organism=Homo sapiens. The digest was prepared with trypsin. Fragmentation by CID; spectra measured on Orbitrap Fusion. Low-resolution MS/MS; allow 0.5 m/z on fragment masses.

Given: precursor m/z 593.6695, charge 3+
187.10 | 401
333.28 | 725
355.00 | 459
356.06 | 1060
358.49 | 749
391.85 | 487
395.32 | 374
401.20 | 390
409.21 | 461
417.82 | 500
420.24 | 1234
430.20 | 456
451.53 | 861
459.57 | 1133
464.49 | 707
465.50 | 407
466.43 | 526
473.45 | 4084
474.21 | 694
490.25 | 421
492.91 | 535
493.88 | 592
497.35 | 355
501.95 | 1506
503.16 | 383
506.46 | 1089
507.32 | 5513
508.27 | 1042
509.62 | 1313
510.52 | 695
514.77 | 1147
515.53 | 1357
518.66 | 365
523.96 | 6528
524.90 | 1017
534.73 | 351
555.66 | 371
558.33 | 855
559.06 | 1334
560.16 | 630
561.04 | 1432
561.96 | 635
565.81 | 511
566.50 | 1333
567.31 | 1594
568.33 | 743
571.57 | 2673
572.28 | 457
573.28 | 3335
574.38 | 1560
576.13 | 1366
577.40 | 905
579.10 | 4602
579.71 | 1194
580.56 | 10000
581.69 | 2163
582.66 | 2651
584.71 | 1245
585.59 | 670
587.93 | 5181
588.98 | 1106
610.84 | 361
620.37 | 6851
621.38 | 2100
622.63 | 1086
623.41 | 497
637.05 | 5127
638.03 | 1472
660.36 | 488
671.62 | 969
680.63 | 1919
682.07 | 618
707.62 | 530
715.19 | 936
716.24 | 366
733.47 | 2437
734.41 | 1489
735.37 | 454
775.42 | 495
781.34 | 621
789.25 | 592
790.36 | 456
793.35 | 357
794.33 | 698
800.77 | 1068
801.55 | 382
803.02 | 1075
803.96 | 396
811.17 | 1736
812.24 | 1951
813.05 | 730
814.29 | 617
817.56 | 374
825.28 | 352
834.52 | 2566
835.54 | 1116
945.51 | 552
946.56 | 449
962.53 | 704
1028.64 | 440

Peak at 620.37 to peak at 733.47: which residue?
A difference of 113.10 is observed; it matches leucine or isoleucine (L/I), residue mass 113.08.

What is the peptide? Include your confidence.
[TMT6plex]-RATTGTQTLLSSGTR
Probability correct: 0.99
Could also be: none close

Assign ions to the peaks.
580.56: b9^2; 620.37: y6; 523.96: b8^2; 507.32: y5; 587.93: precursor-H2O^3; 637.05: b10^2; 473.45: b7^2; 571.57: b9-H2O^2; 834.52: y8; 733.47: y7; 621.38: y6 isotope; 680.63: b11^2; 734.41: y7 isotope; 561.04: y11^2; 420.24: y4; 835.54: y8 isotope; 803.02: b14^2; 508.27: y5 isotope; 671.62: b11-H2O^2; 715.19: b12-H2O^2; 558.33: b3; 333.28: y3; 962.53: y9; 417.82: y8^2; 817.56: b6